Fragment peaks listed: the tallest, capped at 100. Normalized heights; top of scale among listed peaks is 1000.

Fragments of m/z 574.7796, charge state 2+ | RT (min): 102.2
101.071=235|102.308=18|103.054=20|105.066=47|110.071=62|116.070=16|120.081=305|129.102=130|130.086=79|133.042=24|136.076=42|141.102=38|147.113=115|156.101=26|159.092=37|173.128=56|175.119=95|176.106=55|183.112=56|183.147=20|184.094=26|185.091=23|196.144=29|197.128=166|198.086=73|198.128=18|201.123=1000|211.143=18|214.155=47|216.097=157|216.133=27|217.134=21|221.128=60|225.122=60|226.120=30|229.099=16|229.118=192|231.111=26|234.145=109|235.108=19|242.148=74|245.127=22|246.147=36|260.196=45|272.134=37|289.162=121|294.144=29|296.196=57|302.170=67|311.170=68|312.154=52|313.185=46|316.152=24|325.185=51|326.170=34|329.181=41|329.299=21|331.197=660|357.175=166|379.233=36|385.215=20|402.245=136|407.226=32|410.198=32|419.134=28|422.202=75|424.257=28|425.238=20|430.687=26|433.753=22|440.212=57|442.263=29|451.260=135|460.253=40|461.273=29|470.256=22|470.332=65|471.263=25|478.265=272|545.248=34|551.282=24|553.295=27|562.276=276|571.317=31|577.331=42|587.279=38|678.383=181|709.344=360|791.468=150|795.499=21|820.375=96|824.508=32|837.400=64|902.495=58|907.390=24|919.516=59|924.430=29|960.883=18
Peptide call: [-17.0265]-QLSQFC[+57.0215]LNR
Chance of being right: 99%
Modified residues: cyclisation to pyroglutamate on the N-terminus and carbamidomethylation on C6; Monoisotopic mass: 1147.5444 Da; Matched intensity: 30%; Bond coverage: 7 of 8; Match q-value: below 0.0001; Source protein: FXYD domain-containing ion transport regulator 5 (Fxyd5, P97808); Location: 168-176; Taxon: Mus musculus; Observed mass: 1147.545 Da; Order not fixed by the main ion series: Q1-L2
Peak annotations:
- 101.07: immonium Q
- 120.08: immonium F
- 133.04: immonium C(cam)
- 175.12: y_1
- 197.13: a_2
- 225.12: b_2
- 272.13: y_2-NH3
- 289.16: y_2
- 294.14: b_3-H2O
- 311.17: LSQ-H2O internal
- 312.15: b_3
- 329.18: LSQ internal
- 385.22: y_3-NH3
- 402.25: y_3
- 422.20: b_4-H2O
- 440.21: b_4
- 545.25: y_4-NH3
- 562.28: y_4
- 587.28: b_5
- 709.34: y_5
- 820.38: y_6-NH3
- 837.40: y_6
- 924.43: y_7
Likely interfering peptide: DIQLTVFPSK [z=2] - y_1 147.11, b_2 229.12, y_2 234.15, y_3 331.20, b_3 357.18, b_4 470.26, y_4 478.27, y_5 577.33, y_6 678.38, y_7 791.47, y_8 919.52

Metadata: Taxonomy: Mus musculus. Recorded for this sample: genotype: wild type; material: spleen; extract: integral membrane fraction (carbonate-extracted); time: adult. For digestion, trypsin was used.